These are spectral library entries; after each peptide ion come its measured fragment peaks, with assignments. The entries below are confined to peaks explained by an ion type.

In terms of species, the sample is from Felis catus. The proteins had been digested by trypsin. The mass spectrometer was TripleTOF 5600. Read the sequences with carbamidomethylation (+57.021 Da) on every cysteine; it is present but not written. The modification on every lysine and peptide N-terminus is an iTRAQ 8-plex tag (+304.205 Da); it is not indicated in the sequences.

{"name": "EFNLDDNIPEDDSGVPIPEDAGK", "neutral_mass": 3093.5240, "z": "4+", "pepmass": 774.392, "peaks": {"305.208": [0.26, "tag ion"], "342.129": [0.64, "PED internal"], "406.262": [0.22, "a1"], "434.251": [0.67, "b1"], "451.313": [0.65, "y1"], "457.155": [0.36, "PEDD internal"], "508.332": [0.31, "y2"], "579.381": [0.24, "y3"], "581.329": [0.23, "b2"], "694.398": [1.00, "y4"], "695.359": [0.56, "b3"], "808.436": [0.25, "b4"], "823.437": [0.19, "y5"], "920.500": [0.74, "y6"], "923.480": [0.25, "b5"], "1038.489": [0.28, "b6"], "1130.628": [0.33, "y8"], "1152.569": [0.50, "b7"], "1265.624": [0.39, "b8"]}}
Posterior probability: 99%

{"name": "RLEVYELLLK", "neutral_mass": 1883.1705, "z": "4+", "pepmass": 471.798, "peaks": {"102.056": [0.03, "imm(E)"], "136.076": [0.35, "imm(Y)"], "305.212": [0.03, "tag ion"], "451.317": [0.66, "y1"], "461.314": [0.04, "b1"], "546.406": [0.03, "a2"], "557.374": [0.05, "b2-NH3"], "564.407": [0.21, "y2"], "574.408": [0.03, "b2"], "604.358": [0.06, "b7^2"], "675.450": [0.09, "a3"], "677.485": [0.02, "y3"], "686.411": [0.14, "b3-NH3"], "703.438": [0.27, "b3"], "774.518": [0.13, "a4"], "785.479": [0.06, "b4-NH3"], "802.506": [0.16, "b4"], "937.580": [0.18, "a5"], "948.544": [0.04, "b5-NH3"], "965.574": [0.17, "b5"], "1066.618": [0.13, "a6"], "1077.583": [0.03, "b6-NH3"], "1094.612": [1.00, "b6"], "1207.712": [0.03, "b7"]}}
Posterior probability: 99%

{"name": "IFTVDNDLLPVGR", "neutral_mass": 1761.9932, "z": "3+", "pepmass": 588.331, "peaks": {"158.093": [0.23, "y1-NH3"], "175.117": [0.72, "y1"], "215.109": [0.22, "y2-NH3"], "271.175": [0.17, "y5^2"], "305.210": [0.66, "tag ion"], "390.306": [0.18, "a1"], "411.237": [0.40, "y4-NH3"], "418.295": [1.00, "b1"], "428.256": [0.88, "y4"], "541.349": [0.29, "y5"], "565.357": [0.40, "b2"], "648.404": [0.26, "b3-H2O"], "654.423": [0.29, "y6"], "666.415": [0.20, "b3"], "769.440": [0.22, "y7"], "880.526": [0.16, "b5"]}}
Posterior probability: 99%